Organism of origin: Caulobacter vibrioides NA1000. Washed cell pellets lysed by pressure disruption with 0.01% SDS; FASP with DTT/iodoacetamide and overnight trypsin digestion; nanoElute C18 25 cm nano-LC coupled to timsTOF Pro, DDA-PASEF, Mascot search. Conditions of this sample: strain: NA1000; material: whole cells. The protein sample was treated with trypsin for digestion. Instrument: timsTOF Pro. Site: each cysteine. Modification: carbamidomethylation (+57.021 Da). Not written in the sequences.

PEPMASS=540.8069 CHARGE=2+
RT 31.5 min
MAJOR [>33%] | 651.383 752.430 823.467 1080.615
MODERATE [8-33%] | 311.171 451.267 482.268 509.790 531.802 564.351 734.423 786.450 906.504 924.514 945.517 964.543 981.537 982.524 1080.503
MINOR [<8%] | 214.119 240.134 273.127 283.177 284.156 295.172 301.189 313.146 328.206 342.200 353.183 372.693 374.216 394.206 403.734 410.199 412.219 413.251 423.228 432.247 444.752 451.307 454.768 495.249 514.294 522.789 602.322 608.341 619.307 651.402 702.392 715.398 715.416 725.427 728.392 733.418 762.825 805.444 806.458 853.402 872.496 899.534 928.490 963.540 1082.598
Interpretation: VGTATSLYIR, 99%
Mods: none
Chemical formula: C48H81N13O15
Monoisotopic mass: 1079.5975 Da
Precursor mass error: +1.6 ppm
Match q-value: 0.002
Organism: Caulobacter vibrioides
Neutral mass: 1079.599 Da
Cleavage: one end was not made by the enzyme
Fragment annotation: y3 451.267; y4 564.351; y5 651.383; y6 752.430; y7 823.467; y8 924.514; y9 981.537; y6-H2O 734.423; y9-H2O++ 482.268; b3-H2O 240.134; b4-H2O 311.171; b5-H2O 412.219; precursor-H2O++ 531.802